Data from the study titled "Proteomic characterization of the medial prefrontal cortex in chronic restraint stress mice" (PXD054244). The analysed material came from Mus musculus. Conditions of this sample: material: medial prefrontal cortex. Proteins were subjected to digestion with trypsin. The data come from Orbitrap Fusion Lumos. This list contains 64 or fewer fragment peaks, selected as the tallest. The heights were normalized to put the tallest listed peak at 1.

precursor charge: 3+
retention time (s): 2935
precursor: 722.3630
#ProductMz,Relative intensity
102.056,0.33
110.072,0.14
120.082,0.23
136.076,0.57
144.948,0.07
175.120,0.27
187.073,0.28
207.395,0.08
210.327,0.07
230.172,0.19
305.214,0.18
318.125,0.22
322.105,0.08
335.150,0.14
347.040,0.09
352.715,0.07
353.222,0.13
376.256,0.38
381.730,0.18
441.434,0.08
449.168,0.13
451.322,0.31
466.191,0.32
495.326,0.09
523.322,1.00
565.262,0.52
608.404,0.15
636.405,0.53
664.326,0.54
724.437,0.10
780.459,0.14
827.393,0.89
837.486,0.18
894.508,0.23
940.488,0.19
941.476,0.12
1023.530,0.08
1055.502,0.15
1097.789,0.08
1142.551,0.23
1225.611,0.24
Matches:
1) (tmtpro)-AFISGGGESDIYVVMC(cam)R (confident, 99%)
Modifications: a TMTpro tag on the N-terminus and carbamidomethylation on C16
Elemental formula: C88[13C]7H150N22[15N]2O29S2
Calculated mass: 2164.0618 Da
Error: +2.5 ppm
Explained intensity: 82%
Cleavages seen: 15 of 16
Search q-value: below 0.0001
Source protein: Isobutyryl-CoA dehydrogenase, mitochondrial (Acad8, Q9D7B6)
Position in protein: 188-204
Species: Mus musculus
Residues the ladder does not order: S4-G5
Assignments:
y1	175.120
y2	335.150
y3	466.191
y4	565.262
y5	664.326
y6	827.393
y7	940.488
y8	1055.502
y9	1142.551
b1	376.256
b2	523.322
b3	636.405
b5	780.459
b6	837.486
b7	894.508
b8	1023.530
b10	1225.611
y2-NH3	318.125
y3-NH3	449.168
a2	495.326
a3	608.404
GE internal	187.073
E immonium	102.056
F immonium	120.082
Y immonium	136.076
tag ion	305.214